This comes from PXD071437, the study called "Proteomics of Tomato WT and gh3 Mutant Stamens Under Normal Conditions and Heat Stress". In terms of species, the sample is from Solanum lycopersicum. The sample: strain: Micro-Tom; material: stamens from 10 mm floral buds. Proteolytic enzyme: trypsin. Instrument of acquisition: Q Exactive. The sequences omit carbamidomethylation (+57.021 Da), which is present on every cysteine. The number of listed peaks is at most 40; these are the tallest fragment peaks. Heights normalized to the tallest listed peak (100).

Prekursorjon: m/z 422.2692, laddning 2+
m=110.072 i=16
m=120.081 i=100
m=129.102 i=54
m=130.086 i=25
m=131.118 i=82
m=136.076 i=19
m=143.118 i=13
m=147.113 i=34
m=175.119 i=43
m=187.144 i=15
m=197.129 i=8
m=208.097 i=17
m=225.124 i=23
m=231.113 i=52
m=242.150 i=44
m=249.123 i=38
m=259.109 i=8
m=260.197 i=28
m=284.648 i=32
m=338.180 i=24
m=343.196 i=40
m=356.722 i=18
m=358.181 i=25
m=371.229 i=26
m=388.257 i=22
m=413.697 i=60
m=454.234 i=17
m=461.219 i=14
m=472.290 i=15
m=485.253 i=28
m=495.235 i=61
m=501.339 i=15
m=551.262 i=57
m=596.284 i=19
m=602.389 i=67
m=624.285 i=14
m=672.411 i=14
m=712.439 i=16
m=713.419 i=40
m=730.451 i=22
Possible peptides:
  LQTLQLK [99%]
Modifications: none; Monoisotopic mass: 842.5226 Da; Backbone bonds with an ion: 6 of 6; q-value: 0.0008; Precursor neutral mass: 842.524 Da; Order taken from the database: none
Explained peaks: 602.389: y5, 129.102: y1-H2O, 242.150: b2, 343.196: b3, 713.419: y6-NH3, 147.113: y1, 260.197: y2, 371.229: y3-NH3, 130.086: y1-NH3, 225.124: b2-NH3, 388.257: y3, 730.451: y6, 356.722: y6-H2O^2+, 712.439: y6-H2O, 501.339: y4